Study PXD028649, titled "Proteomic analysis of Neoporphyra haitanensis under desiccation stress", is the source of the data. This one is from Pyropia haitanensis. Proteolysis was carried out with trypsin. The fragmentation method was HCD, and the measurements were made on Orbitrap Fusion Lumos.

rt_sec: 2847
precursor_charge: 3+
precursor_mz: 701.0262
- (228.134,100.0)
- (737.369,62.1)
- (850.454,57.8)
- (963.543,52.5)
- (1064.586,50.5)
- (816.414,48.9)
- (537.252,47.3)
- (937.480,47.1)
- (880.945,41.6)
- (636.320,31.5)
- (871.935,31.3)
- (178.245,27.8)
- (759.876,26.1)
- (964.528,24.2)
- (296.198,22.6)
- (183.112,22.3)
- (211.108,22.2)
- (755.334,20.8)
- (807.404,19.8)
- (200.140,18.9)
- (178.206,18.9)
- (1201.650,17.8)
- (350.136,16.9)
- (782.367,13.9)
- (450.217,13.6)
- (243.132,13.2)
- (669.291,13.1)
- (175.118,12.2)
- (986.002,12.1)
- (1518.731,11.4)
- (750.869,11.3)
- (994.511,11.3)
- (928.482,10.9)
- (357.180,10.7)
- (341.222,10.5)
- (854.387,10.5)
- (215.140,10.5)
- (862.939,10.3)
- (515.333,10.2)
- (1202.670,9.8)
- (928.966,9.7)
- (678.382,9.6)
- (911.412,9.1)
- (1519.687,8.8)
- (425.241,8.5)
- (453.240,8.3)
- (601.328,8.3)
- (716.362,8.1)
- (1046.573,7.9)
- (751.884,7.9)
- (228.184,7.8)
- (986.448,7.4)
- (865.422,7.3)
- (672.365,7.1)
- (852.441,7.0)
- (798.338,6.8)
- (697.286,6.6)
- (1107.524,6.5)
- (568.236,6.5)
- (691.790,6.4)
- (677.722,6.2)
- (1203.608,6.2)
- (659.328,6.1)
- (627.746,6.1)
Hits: {"LNIELSDDHTLLTVSGAM[Oxidation]R": "firm"}
PTMs: oxidation on M18 | Formula: C88H149N25O32S | Theoretical neutral mass: 2100.0521 Da | Error: +2.2 ppm | From protein: Heat shock protein 22 (HSP22, A0A096ZSN4) | Neutral mass: 2100.057 Da
Annotation: 175.118 is y1, 200.140 is a2, 211.108 is b2-NH3, 215.140 is int. TL, 228.134 is b2, 341.222 is b3, 357.180 is int. NIE, 450.217 is y4, 453.240 is b4-NH3, 537.252 is y5, 601.328 is y11(2+), 636.320 is y6, 716.362 is y13(2+), 737.369 is y7, 750.869 is y14-H2O(2+), 759.876 is y14(2+), 807.404 is y15-H2O(2+), 816.414 is y15(2+), 850.454 is y8, 871.935 is y16-H2O(2+), 880.945 is y16(2+), 928.482 is y17-H2O(2+), 928.966 is y17-NH3(2+), 937.480 is y17(2+), 963.543 is y9, 986.002 is y18-NH3(2+), 994.511 is y18(2+), 1046.573 is y10-H2O, 1064.586 is y10, 1201.650 is y11, 1518.731 is y14